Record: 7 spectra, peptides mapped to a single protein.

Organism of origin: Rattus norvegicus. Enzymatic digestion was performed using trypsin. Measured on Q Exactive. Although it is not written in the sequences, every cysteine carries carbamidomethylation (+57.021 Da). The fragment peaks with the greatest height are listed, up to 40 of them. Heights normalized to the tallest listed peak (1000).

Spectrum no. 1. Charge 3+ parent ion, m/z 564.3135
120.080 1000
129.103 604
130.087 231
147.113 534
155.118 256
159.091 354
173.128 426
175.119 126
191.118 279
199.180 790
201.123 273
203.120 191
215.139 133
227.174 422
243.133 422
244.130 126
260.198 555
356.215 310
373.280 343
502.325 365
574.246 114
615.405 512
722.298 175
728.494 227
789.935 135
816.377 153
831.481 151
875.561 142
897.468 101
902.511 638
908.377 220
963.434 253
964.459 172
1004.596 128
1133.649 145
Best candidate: LSNDKEEFILEILK
Match confidence: 0.99
Fragment assignments: imm. F = 120.080, internal IL-CO = 199.180, y_1-H2O = 129.103, y_2 = 260.198, y_1 = 147.113, y_5 = 615.405, a_2 = 173.128, internal IL = 227.174, internal LE = 243.133, y_4 = 502.325, y_3 = 373.280, b_2 = 201.123, b_8 = 963.434, y_1-NH3 = 130.087, y_6 = 728.494, b_7 = 816.377, y_9 = 1133.649, y_7 = 875.561, internal LE-CO = 215.139, y_8 = 1004.596, internal DK = 244.130

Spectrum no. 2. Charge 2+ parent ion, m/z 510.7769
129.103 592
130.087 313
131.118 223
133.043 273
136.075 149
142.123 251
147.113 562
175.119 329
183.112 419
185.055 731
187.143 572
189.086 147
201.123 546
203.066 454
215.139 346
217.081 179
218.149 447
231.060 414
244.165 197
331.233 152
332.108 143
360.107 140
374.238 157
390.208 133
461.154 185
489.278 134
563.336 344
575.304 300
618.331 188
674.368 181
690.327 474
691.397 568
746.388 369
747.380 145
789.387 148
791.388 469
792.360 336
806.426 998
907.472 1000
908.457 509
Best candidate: ITDQYRPK
Match confidence: 0.99
Fragment assignments: y_7 = 907.472, y_6 = 806.426, y_1-H2O = 129.103, a_2 = 187.143, y_5 = 691.397, y_1 = 147.113, b_2 = 215.139, y_4 = 563.336, y_1-NH3 = 130.087, y_2 = 244.165, y_5-NH3 = 674.368, imm. Y = 136.075, y_6-NH3 = 789.387

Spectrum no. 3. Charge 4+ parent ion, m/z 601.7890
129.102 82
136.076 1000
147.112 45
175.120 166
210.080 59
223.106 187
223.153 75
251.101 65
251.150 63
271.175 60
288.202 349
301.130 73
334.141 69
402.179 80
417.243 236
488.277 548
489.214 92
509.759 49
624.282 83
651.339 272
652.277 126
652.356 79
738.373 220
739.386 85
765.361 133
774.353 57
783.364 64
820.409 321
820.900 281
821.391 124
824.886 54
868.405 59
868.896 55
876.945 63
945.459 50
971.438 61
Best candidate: YSTYHIPTREETSTSYAELR
Match confidence: 0.99
Fragment assignments: imm. Y = 136.076, y_4 = 488.277, y_2 = 288.202, y_14++ = 820.409, y_5 = 651.339, y_3 = 417.243, y_6 = 738.373, a_2 = 223.106, y_1 = 175.120, b_6 = 765.361, b_5 = 652.277, internal HI-CO = 223.153, internal YH = 301.130, b_3-H2O = 334.141, b_2 = 251.101, b_13++ = 783.364, y_15++ = 876.945, internal HI = 251.150, y_2-NH3 = 271.175, b_15-H2O++ = 868.405, b_13-H2O++ = 774.353, b_15-NH3++ = 868.896, b_14-H2O++ = 824.886, y_16++ = 945.459

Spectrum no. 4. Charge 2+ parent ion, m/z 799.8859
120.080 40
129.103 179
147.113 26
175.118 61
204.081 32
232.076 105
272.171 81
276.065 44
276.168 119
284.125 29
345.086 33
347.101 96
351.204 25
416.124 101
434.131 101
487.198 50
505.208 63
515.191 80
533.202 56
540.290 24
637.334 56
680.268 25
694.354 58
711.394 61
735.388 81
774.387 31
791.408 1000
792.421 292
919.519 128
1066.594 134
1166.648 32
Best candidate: ACDSVFKPGPPGNPR
Match confidence: 0.99
Fragment assignments: y_8 = 791.408, y_10 = 1066.594, y_9 = 919.519, internal FK = 276.168, b_2 = 232.076, b_4 = 434.131, b_4-H2O = 416.124, b_3 = 347.101, y_2 = 272.171, b_5-H2O = 515.191, a_5 = 505.208, y_1 = 175.118, y_7 = 694.354, b_5 = 533.202, y_6 = 637.334, internal CD = 276.065, imm. F = 120.080, a_2 = 204.081, y_8-NH3 = 774.387, b_6 = 680.268, y_5 = 540.290

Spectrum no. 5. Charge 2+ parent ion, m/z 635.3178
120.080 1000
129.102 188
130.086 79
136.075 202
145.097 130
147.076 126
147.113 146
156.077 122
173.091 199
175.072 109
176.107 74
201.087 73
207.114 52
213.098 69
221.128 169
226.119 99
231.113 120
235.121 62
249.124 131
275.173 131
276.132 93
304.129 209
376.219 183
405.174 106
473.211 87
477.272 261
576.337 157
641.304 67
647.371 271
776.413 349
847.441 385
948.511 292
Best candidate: SSFTAEAVTTGAK
Match confidence: 0.99
Fragment assignments: imm. F = 120.080, y_9 = 847.441, y_8 = 776.413, y_10 = 948.511, y_7 = 647.371, y_5 = 477.272, b_3-H2O = 304.129, internal TA = 173.091, y_1-H2O = 129.102, y_4 = 376.219, internal FT-CO = 221.128, y_6 = 576.337, y_1 = 147.113, y_3 = 275.173, internal FT = 249.124, internal TA-CO = 145.097, a_2 = 147.076, internal FT-H2O = 231.113, b_2 = 175.072, b_4-H2O = 405.174, y_1-NH3 = 130.086, internal AE = 201.087

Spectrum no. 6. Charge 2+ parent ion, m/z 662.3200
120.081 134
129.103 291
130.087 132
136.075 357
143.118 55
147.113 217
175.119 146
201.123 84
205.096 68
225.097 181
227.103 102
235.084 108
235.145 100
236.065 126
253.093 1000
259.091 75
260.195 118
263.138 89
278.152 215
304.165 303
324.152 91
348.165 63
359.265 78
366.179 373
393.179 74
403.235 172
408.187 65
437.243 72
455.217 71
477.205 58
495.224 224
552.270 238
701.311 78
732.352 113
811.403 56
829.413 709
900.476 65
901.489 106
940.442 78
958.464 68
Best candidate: DHLEPPEIDMK
Match confidence: 0.90
Fragment assignments: b_2 = 253.093, y_7 = 829.413, b_3 = 366.179, y_1-H2O = 129.103, internal PPEID = 552.270, b_4 = 495.224, y_1 = 147.113, y_2 = 278.152, a_2 = 225.097, y_1-NH3 = 130.087, y_6 = 732.352, b_2-H2O = 235.084, internal EP = 227.103, y_8-H2O = 940.442, y_3 = 393.179, internal LEPP = 437.243, internal PEID = 455.217, y_8 = 958.464, b_3-H2O = 348.165, b_4-H2O = 477.205, y_7-H2O = 811.403

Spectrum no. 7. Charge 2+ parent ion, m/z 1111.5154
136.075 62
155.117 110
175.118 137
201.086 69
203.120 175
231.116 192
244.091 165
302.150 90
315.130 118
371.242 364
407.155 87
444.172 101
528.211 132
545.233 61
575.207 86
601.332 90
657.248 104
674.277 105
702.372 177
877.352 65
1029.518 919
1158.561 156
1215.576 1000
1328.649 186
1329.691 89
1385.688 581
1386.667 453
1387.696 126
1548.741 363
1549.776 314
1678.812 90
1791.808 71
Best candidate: VMAENEYGIGEPTETTEPVR
Match confidence: 0.99
Fragment assignments: y_11 = 1215.576, y_9 = 1029.518, y_13 = 1385.688, y_3 = 371.242, y_14 = 1548.741, b_2 = 231.116, y_12 = 1328.649, y_6 = 702.372, a_2 = 203.120, internal EN = 244.091, y_10 = 1158.561, y_1 = 175.118, b_5-NH3 = 528.211, internal AEN = 315.130, b_6 = 674.277, b_6-NH3 = 657.248, internal AENE = 444.172, b_3 = 302.150, y_5 = 601.332, internal NEY = 407.155, y_16 = 1791.808, internal AE = 201.086, b_8-NH3 = 877.352, imm. Y = 136.075, b_5 = 545.233

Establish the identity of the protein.
Titin (Ttn, A0A8I5ZUN3).